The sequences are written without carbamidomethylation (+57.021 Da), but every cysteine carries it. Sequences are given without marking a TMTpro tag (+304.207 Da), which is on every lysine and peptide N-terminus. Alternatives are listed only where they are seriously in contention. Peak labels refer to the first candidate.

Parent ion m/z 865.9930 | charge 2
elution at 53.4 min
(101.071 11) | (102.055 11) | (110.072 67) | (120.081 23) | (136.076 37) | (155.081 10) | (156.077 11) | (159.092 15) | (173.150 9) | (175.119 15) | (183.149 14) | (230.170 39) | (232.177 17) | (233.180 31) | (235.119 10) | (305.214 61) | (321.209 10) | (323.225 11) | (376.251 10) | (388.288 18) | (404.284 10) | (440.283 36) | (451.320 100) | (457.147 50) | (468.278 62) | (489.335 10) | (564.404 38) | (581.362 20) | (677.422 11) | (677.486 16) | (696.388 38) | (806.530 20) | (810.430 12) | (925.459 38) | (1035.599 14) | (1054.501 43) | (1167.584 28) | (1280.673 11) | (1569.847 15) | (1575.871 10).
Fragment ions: Imm-E = 102.055 | Imm-Y = 136.076 | intact tag = 305.214 | a1 = 440.283 | y1 = 451.320 | b1 = 468.278 | y2 = 564.404 | b2 = 581.362 | y3 = 677.486 | b3 = 696.388 | y4 = 806.530 | b4 = 810.430 | b5 = 925.459 | y6 = 1035.599 | b6 = 1054.501 | b7 = 1167.584 | b8 = 1280.673
Proposed peptide: YLDNDELLK (firm)
Formula: C66[13C]14H129N13[15N]4O24
Calculated monoisotopic mass: 1729.9747 Da
Error: -1.9 ppm
Backbone bonds with an ion: 8 of 8
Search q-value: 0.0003
Order not shown by the fragments: none

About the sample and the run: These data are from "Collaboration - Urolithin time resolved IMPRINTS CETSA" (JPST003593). Organism: Homo sapiens. The sample: strain: HEK293; material: cells; fraction: 8. The digesting enzyme was trypsin. Mass spectrometer Q Exactive, fragmentation HCD.